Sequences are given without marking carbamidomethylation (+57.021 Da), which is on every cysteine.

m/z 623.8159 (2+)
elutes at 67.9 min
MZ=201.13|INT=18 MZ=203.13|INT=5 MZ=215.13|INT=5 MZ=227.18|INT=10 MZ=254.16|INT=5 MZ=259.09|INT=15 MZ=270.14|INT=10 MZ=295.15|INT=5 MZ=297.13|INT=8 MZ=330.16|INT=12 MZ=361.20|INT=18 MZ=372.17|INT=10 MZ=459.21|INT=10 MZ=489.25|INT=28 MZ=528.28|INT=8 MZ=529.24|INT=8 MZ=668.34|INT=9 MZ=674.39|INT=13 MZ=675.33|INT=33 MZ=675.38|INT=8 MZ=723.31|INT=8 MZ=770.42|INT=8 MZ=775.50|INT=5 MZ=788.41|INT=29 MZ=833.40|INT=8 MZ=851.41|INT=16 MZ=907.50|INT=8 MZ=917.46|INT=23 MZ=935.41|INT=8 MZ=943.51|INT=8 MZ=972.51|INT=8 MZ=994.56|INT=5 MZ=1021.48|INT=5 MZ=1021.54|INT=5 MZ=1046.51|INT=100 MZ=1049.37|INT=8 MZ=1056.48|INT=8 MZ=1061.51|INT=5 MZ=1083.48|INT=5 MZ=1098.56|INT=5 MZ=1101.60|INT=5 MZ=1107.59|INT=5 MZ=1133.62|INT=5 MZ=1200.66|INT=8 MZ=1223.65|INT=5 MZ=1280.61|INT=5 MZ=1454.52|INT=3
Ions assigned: 361.20 is y2 | 489.25 is y3 | 675.33 is y4 | 788.41 is y5 | 917.46 is y6 | 1046.51 is y7 | 459.21 is b4 | 372.17 is int(EEL)
Possible peptides:
1. TVEELWQWR 99%
Modifications: none | Elemental formula: C58H83N15O16 | Matched intensity: 46% | Backbone bonds with an ion: 6 of 8 | Order not shown by the fragments: T1-V2, W8-R9

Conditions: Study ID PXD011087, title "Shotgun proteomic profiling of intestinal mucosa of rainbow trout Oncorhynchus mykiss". The sample comes from Oncorhynchus mykiss. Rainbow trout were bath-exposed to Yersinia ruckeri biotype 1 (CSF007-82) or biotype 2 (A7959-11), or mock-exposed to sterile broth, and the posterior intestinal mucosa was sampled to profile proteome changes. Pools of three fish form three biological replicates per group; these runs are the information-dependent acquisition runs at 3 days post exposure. Sample details: material: posterior intestinal mucosa; treatment: mock exposure (sterile tryptic soya broth); time: 3 days post exposure; extract: FASP tryptic digest. Protein digestion was performed with trypsin. The mass spectrometer used for acquisition was TripleTOF 5600.